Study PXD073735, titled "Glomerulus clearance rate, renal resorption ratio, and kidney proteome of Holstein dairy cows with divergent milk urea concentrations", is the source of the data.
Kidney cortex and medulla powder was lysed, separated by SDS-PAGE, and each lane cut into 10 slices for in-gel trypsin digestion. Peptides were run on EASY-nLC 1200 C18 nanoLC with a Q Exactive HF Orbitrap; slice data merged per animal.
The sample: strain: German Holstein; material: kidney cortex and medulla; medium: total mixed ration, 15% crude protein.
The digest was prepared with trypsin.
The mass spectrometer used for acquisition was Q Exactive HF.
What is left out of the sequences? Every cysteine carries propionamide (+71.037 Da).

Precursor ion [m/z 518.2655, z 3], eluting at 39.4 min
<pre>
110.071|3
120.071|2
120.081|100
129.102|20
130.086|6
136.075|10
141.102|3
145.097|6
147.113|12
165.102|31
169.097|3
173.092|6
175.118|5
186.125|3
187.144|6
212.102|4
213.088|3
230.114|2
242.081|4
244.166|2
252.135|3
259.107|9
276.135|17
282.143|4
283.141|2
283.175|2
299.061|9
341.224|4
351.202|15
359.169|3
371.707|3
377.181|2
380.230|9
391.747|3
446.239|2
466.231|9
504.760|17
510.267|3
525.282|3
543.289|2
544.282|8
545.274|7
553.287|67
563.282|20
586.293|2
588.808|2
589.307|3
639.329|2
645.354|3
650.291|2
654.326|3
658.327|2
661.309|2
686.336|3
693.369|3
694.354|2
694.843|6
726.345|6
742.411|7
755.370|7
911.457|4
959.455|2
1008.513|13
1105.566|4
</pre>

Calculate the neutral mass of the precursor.
The calculation (m/z − 1.00728) × 3 returns 1551.775 Da.

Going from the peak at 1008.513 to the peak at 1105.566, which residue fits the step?
That is a gap of 97.053, so it matches proline (P) (residue mass 97.053).

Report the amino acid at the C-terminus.
That is lysine (K).

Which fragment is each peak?
y1 +K = 147.113, y3 +GF = 351.202, y4 +N(deam) = 466.231, y5 +P = 563.282, y5++ = 282.143, y6 +Y = 726.345, y8 +GK = 911.457, y9 +P = 1008.513, y9++ = 504.760, y10 +P = 1105.566, y10++ = 553.287, y11++ +A = 588.808, y12++ +T = 639.329, b2 +FQ = 276.135, b3 +T = 377.181, b5 +AP = 545.274, b10++ = 544.282, y1-H2O = 129.102, y1-NH3 = 130.086, y13-H2O++ = 694.354, b2-NH3 = 259.107, b3-H2O = 359.169, internal AP-CO = 141.102, internal TA-CO = 145.097, internal AP = 169.097, internal TA = 173.092, internal GK = 186.125, internal QT-H2O = 212.102, internal PN(deam) = 213.088, internal QT = 230.114, internal PPG = 252.135, internal PGK = 283.175, internal PPGK = 380.230, internal PGKY = 446.239, internal PPGKY = 543.289, immonium F = 120.081, immonium Y = 136.075, y11++ iso1 = 589.307

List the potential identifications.
FQTAPPGKYPN(deam)GFK, probability 0.99